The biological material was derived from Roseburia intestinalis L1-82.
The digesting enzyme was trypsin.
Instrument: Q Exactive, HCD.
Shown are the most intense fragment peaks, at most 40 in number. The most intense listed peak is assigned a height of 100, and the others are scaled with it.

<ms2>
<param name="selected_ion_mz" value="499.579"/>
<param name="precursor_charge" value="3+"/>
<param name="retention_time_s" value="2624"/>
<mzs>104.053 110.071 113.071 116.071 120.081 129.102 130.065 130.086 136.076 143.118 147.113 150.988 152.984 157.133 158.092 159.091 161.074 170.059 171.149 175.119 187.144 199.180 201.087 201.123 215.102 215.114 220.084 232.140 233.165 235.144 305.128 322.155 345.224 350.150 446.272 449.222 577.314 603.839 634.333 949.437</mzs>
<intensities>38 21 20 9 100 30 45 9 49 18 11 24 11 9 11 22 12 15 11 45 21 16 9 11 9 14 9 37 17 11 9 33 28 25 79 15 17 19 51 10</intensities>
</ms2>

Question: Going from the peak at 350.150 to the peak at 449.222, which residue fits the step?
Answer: A gap of 99.072 fits valine (V), residue mass 99.068.

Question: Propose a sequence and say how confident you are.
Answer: WYVVDAEGMTLGR, 99%

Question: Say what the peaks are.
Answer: {"175.119": "y1", "232.140": "y2", "345.224": "y3", "446.272": "y4", "577.314": "y5", "634.333": "y6", "949.437": "y9", "350.150": "b2", "449.222": "b3", "158.092": "y1-NH3", "215.114": "y2-NH3", "322.155": "a2", "201.087": "int(AE)", "215.102": "int(VD)", "104.053": "imm. M", "136.076": "imm. Y", "159.091": "imm. W"}

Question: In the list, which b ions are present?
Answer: b2 and b3.

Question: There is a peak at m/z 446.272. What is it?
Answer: The signal at m/z 446.272 is annotated y4: the last 4 residues (TLGR), charge 1+.

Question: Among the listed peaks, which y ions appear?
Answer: y1, y2, y3, y4, y5, y6 and y9.

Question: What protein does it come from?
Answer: Large ribosomal subunit protein uL13 (rplM, C7G8L1), residues 15 to 27.